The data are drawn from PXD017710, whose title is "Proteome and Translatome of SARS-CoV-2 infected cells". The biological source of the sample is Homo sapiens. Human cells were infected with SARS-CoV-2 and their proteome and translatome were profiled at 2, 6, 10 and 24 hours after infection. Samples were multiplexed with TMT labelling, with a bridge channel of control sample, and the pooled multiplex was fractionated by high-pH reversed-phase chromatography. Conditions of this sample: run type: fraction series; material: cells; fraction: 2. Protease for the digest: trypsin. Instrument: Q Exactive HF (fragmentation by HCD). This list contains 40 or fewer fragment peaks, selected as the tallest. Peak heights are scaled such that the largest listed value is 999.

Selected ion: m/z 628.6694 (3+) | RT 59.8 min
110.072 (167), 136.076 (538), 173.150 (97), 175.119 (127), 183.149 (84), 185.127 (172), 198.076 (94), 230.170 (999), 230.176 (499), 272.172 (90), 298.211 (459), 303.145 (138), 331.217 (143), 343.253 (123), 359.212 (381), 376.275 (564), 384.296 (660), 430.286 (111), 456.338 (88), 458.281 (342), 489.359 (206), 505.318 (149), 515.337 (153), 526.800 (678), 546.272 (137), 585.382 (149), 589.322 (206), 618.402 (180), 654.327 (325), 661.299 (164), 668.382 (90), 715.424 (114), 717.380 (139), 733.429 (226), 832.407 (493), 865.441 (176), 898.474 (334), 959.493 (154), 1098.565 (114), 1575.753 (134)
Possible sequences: {"(tmt)-EVMQDYRDELK(tmt)": "near certain, 99%"}
Matched intensity: 52%
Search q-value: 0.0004
Species: Homo sapiens
Precursor neutral mass: 1882.986 Da
Residues whose order the peaks leave open: Y6-R7
Peak labels:
  136.076 Y immonium
  230.170 intact tag
  331.217 a1
  359.212 b1
  376.275 y1
  430.286 a2
  458.281 b2
  489.359 y2
  526.800 y6^2
  589.322 b3
  618.402 y3
  715.424 y4-H2O
  717.380 b4
  733.429 y4
  832.407 b5